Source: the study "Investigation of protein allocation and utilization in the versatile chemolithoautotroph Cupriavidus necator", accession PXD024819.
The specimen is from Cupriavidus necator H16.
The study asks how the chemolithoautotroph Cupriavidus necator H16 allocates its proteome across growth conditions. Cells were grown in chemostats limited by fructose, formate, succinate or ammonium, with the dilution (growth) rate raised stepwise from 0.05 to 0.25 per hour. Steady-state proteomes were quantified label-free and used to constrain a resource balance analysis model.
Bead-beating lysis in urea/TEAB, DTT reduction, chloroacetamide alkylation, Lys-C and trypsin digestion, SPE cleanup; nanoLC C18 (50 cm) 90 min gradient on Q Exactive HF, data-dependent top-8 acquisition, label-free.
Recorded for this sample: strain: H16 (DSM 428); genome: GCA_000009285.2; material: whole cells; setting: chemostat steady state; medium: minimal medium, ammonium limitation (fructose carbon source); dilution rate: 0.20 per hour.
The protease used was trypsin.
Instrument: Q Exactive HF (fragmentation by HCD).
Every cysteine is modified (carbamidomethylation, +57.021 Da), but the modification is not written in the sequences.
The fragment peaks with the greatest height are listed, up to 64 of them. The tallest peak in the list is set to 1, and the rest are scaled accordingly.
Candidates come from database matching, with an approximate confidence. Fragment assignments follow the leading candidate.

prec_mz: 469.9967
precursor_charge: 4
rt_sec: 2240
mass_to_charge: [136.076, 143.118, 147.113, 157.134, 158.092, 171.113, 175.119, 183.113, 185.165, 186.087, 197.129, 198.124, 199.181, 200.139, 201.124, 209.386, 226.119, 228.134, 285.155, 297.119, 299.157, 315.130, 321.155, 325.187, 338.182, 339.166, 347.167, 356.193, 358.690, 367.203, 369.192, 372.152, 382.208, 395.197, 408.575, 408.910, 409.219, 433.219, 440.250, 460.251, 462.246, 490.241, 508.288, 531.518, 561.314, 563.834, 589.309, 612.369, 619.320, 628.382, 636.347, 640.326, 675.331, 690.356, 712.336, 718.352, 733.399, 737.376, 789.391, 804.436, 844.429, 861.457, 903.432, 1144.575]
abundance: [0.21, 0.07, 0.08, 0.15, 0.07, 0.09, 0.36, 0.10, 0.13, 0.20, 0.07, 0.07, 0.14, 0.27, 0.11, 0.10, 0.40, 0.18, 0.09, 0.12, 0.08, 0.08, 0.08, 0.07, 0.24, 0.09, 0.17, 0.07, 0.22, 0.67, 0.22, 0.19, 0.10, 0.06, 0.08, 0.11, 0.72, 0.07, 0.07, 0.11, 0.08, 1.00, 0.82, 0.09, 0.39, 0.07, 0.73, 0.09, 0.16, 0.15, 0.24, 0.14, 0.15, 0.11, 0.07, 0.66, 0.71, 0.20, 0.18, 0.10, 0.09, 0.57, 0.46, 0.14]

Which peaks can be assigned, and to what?
y1 +R at 175.119, y2 +Y at 338.182, y3 +A at 409.219, y4 +V at 508.288, y5 +Q at 636.347, y6 +P at 733.399, y6++ at 367.203, y7 +A at 804.436, y8 +G at 861.457, b3 +REF at 433.219, b4 +G at 490.241, b5 +V at 589.309, b6 +E at 718.352, b7 +A at 789.391, b7++ at 395.197, b8 +N at 903.432, b11 +IGA at 1144.575, y1-NH3 at 158.092, y2-NH3 at 321.155, y5-NH3 at 619.320, y6-NH3++ at 358.690, y8-NH3 at 844.429, a4 at 462.246, a5 at 561.314, a6 at 690.356, int IG-CO at 143.118, int IG at 171.113, int AN at 186.087, int PQ-CO at 198.124, int NI-CO at 200.139, int PQ at 226.119, int NI at 228.134, int NIG at 285.155, int EAN-H2O at 297.119, int EAN at 315.130, int PQV at 325.187, int ANIG at 356.193, imm(Y) at 136.076

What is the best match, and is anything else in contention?
  REFGVEANIGAPQVAYR: secure

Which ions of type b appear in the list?
b3, b4, b5, b6, b7, b8 and b11.

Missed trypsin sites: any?
1 in total, after R1.